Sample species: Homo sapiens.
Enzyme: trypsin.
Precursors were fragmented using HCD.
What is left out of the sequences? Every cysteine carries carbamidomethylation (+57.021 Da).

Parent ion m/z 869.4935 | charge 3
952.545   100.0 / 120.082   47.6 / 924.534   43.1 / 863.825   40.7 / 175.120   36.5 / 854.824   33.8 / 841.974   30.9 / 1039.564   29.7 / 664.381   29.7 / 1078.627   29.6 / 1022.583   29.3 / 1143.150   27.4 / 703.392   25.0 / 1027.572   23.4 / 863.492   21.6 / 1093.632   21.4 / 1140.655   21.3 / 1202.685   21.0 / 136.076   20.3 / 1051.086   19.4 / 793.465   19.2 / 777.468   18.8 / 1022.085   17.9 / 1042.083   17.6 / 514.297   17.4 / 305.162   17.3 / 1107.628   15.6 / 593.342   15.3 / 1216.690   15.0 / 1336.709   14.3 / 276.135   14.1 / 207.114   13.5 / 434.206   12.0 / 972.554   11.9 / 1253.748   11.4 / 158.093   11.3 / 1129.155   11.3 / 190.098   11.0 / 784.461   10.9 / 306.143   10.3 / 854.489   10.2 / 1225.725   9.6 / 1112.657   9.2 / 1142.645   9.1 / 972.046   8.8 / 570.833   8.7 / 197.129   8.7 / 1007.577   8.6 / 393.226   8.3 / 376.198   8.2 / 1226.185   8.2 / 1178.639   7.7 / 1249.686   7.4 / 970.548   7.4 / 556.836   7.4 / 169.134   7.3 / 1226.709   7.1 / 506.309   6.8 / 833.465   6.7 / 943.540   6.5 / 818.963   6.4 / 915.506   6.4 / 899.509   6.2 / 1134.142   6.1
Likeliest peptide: TGFQLRPVAGLLSARDFLASLAFR, very high, 99%
PTMs: none
Calculated monoisotopic mass: 2605.4493 Da
Precursor error: +3.6 ppm
Bonds covered: 17 of 23
From protein: Tyrosine 3-monooxygenase (TH, P07101)
Measured neutral mass: 2605.459 Da
Fragment ions: Imm-F at 120.082, y1-NH3 at 158.093, internal PV-CO at 169.134, y1 at 175.120, internal PV at 197.129, internal FQ at 276.135, y2-NH3 at 305.162, b3 at 306.143, y3-NH3 at 376.198, y3 at 393.226, b4 at 434.206, y4 at 506.309, b10²⁺ at 514.297, b11²⁺ at 570.833, y5 at 593.342, y6 at 664.381, b6 at 703.392, y7 at 777.468, b15²⁺ at 784.461, y15²⁺ at 818.963, b16-NH3²⁺ at 833.465, b16²⁺ at 841.974, y16²⁺ at 854.489, precursor-H2O³⁺ at 863.492, precursor-NH3³⁺ at 863.825, b8 at 899.509, b17²⁺ at 915.506, y8 at 924.534, y18-H2O²⁺ at 943.540, y18²⁺ at 952.545, b9 at 970.548, b18²⁺ at 972.046, b18²⁺ iso1 at 972.554, b19²⁺ at 1007.577, y19-NH3²⁺ at 1022.085, y19-NH3²⁺ iso1 at 1022.583, b10 at 1027.572, y9 at 1039.564, b20-H2O²⁺ at 1042.083, b20²⁺ at 1051.086, y20-NH3²⁺ at 1078.627, b21²⁺ at 1107.628, a11 at 1112.657, b22-H2O²⁺ at 1134.142, b11 at 1140.655, y21-NH3²⁺ at 1142.645, b22²⁺ at 1143.150, y10-NH3 at 1178.639, b23²⁺ at 1216.690, y11-NH3 at 1249.686, b12 at 1253.748, y12-NH3 at 1336.709